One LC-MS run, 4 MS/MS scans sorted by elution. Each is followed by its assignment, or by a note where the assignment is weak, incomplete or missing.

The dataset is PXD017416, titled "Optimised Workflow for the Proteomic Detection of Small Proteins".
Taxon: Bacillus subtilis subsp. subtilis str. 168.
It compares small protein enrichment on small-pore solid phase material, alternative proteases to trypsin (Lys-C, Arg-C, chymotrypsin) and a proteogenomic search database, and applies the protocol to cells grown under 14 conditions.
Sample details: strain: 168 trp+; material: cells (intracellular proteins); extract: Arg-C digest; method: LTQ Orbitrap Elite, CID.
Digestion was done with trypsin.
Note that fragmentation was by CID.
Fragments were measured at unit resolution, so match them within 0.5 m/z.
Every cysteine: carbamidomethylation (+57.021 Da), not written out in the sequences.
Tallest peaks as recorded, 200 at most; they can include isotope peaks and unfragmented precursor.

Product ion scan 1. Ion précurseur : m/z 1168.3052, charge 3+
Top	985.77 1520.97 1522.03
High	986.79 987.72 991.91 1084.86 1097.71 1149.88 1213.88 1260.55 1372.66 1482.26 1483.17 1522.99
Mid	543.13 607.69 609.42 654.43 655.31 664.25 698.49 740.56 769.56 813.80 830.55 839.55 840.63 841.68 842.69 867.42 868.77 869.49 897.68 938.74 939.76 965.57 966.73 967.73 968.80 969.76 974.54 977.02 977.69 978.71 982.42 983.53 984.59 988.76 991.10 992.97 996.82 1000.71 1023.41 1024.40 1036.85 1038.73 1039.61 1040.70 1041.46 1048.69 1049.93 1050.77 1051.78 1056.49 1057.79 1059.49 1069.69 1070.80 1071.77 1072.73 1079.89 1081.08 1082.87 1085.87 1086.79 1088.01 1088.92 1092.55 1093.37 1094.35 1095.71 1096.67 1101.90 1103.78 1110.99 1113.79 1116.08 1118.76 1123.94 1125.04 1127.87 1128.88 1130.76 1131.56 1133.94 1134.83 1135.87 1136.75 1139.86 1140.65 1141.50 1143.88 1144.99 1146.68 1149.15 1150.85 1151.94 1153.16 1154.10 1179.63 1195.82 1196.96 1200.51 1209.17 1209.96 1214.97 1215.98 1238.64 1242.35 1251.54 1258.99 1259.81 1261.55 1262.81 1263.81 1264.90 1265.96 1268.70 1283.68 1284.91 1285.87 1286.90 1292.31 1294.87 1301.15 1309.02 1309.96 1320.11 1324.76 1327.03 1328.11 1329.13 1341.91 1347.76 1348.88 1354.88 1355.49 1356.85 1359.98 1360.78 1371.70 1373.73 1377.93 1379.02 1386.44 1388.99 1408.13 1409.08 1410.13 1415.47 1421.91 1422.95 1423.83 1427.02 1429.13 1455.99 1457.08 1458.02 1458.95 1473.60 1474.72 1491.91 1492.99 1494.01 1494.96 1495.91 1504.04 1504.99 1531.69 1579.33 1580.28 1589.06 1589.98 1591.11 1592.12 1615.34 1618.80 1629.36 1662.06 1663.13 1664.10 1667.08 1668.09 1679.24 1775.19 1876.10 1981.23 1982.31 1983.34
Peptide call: LVLNVGYSHPVEIVPEEGIEIEVPSQ[Deamidated]TKVVVK isolated at M+1
Assignment confidence: fairly confident
Could also be: none close
Bond coverage: 14 of 31
Fragment assignments:
938.74 → b17++
991.91 → y18++
1041.46 → y19++
1097.71 → y20++ or y30+++
1144.99 → b21++
1258.99 → b23++
1260.55 → y23++
1309.02 → b12
1309.96 → b12 iso1
1328.11 → y12
1372.66 → y25++
1415.47 → b26++
1421.91 → b13
1422.95 → b13 iso1
1457.08 → y13
1458.02 → y13 iso1
1482.26 → y27++
1504.04 → b14-NH3
1504.99 → b14-NH3 iso1
1520.97 → b14
1522.03 → b14 iso1
1589.06 → y29++
1629.36 → b30++
1876.10 → b17

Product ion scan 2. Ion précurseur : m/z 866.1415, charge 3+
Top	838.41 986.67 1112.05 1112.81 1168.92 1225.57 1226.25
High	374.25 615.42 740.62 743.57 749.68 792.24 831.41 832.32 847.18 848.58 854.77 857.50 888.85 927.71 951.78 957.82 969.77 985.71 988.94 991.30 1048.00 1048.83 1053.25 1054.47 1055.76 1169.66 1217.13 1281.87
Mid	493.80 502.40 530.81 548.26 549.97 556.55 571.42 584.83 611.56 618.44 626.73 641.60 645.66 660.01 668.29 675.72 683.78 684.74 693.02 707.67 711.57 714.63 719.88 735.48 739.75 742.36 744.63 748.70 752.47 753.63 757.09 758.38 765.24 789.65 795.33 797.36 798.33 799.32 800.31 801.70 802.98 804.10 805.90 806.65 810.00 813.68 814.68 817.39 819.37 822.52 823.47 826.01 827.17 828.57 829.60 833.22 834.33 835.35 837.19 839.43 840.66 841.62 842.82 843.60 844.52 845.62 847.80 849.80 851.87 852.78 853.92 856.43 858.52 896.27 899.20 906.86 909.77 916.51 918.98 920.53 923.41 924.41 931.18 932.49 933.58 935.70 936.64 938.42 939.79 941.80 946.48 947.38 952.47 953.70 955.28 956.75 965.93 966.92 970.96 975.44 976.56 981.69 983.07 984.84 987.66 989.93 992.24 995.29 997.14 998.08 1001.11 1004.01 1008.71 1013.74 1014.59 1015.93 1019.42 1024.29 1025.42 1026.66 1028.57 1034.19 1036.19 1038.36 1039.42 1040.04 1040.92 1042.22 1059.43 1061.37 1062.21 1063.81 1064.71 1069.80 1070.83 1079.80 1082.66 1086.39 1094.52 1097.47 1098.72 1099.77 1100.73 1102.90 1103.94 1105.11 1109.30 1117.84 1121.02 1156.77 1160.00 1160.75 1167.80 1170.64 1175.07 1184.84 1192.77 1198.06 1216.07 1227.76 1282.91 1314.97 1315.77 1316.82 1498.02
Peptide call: LVLSKEGAEQIISEIQN[Deamidated]QLQNLK
Assignment confidence: tentative
Could also be: LVLSKEGAEQIISEIQ[Deamidated]NQLQNLK (doubtful); LVLSKEGAEQIISEIQNQ[Deamidated]LQNLK (doubtful)
The doubt is over which residue is modified.
Fragment assignments (first sequence):
374.25 → y3
502.40 → y4
615.42 → y5
641.60 → b12++
740.62 → b14-H2O++
743.57 → y6
744.63 → y6 iso1
749.68 → b14++
927.71 → b9 or b17++
935.70 → y16++
986.67 → y8
987.66 → y8 iso1
1048.00 → b19++
1055.76 → b10
1099.77 → y9
1100.73 → y9 iso1
1112.05 → b20++
1168.92 → b11
1225.57 → b22++
1281.87 → b12
1282.91 → b12 iso1
1315.77 → y11
1316.82 → y11 iso1
1498.02 → b14

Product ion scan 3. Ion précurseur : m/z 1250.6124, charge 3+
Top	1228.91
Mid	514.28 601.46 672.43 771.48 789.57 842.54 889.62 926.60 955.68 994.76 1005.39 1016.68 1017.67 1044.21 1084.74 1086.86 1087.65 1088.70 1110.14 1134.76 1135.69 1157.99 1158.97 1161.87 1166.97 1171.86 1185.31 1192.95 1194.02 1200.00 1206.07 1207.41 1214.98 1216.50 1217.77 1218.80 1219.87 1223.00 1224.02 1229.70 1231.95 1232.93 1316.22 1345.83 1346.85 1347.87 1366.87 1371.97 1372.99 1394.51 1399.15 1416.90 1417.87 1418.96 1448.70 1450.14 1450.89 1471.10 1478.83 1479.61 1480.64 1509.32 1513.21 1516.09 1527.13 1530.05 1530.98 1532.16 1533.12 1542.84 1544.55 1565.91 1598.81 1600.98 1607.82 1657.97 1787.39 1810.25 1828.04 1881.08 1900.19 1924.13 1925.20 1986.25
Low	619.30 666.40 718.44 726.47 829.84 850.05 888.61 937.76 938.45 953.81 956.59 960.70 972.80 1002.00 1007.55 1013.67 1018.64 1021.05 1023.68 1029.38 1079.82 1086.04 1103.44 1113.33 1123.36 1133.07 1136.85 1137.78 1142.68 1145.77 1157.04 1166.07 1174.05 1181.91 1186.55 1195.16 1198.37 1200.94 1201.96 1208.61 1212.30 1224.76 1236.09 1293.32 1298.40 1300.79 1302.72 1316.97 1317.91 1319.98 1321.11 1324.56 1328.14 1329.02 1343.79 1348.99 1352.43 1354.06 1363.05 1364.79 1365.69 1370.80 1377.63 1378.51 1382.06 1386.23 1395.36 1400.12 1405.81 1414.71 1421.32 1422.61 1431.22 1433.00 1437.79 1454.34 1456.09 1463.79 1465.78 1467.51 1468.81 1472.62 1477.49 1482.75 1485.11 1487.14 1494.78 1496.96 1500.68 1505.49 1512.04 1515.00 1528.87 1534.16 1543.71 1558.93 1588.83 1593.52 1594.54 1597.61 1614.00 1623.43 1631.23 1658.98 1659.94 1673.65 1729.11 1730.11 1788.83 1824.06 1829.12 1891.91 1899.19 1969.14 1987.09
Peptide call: GM[Oxidation]AEMQKGGVIMDVIN[Deamidated]AEQAKIAEEAGAVAVMALER isolated at M+2
Assignment confidence: leaning
Could also be: GM[Oxidation]AEMQKGGVIMDVINAEQ[Deamidated]AKIAEEAGAVAVMALER isolated at M+2 (doubtful)
Fragment assignments (first sequence):
601.46 → y5-H2O
718.44 → y6
771.48 → y7-H2O
789.57 → y7
1016.68 → y10
1017.67 → y10 iso1
1192.95 → y23++
1345.83 → y13
1346.85 → y13 iso1
1364.79 → b13
1365.69 → b13 iso1
1416.90 → y14
1463.79 → b14
1478.83 → y29++
1530.05 → y15
1530.98 → y15 iso1
1542.84 → y30++
1657.97 → y16
1658.98 → y16 iso1
1729.11 → y17
1730.11 → y17 iso1
1891.91 → b18
1986.25 → y19
1987.09 → y19 iso1

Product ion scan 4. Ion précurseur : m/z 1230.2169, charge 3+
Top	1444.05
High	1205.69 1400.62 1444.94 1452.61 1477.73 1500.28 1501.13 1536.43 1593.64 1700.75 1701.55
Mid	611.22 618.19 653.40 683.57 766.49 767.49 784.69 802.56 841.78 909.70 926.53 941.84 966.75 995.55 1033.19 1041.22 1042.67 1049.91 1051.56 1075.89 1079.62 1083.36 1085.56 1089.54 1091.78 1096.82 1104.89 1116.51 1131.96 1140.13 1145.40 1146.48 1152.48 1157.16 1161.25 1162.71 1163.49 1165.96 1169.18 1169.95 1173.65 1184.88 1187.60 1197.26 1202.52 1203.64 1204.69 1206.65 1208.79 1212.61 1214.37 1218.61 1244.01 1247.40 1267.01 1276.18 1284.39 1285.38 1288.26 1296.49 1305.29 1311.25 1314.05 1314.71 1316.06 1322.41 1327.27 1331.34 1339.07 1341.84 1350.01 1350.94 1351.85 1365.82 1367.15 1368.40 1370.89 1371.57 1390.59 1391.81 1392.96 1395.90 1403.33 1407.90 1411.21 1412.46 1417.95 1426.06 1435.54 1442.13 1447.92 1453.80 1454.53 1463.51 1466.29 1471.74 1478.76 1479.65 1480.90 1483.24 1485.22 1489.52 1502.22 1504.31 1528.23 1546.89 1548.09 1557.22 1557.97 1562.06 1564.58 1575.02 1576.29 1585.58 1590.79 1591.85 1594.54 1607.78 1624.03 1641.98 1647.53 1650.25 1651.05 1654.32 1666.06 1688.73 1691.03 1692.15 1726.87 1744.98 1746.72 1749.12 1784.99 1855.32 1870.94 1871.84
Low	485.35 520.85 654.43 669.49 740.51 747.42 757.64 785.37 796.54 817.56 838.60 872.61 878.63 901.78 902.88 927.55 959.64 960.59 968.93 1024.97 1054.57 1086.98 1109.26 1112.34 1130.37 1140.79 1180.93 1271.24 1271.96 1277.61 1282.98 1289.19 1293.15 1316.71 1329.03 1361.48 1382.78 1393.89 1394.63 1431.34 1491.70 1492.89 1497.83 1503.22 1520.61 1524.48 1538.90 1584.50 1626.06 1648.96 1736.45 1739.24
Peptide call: none found